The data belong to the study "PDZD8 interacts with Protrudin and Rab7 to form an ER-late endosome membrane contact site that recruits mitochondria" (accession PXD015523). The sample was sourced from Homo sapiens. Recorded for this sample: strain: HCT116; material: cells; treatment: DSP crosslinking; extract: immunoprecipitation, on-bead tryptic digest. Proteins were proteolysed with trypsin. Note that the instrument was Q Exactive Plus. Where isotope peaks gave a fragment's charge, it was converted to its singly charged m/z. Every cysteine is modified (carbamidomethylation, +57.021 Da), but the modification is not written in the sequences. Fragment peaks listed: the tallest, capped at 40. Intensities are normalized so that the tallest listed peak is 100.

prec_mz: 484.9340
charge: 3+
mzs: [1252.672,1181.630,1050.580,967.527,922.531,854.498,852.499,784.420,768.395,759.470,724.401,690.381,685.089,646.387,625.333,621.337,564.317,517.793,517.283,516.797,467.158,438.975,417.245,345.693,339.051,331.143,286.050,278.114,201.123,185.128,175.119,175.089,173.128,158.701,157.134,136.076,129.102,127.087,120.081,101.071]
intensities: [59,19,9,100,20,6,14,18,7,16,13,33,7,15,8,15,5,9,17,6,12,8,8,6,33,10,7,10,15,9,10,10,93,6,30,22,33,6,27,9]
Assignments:
  175.12 y1
  646.39 y5
  759.47 y6
  922.53 y7
  1050.58 y8
  1181.63 y9
  1252.67 y10
  201.12 b2
  516.80 y8-H2O 2+
  517.28 y8-NH3 2+
  173.13 a2
  331.14 int. AMQ
  101.07 Q immonium
  136.08 Y immonium
Proposed peptides:
1. SIAMQYLELTKR, probability 0.99
Calculated monoisotopic mass: 1451.7806 Da
Explained intensity: 42%
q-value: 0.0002
Protein match: von Willebrand factor A domain-containing protein 8 (VWA8, A3KMH1)
Taxon: Homo sapiens
Measured neutral mass: 1451.780 Da
Residues whose order the peaks leave open: S1-I2, E8-K11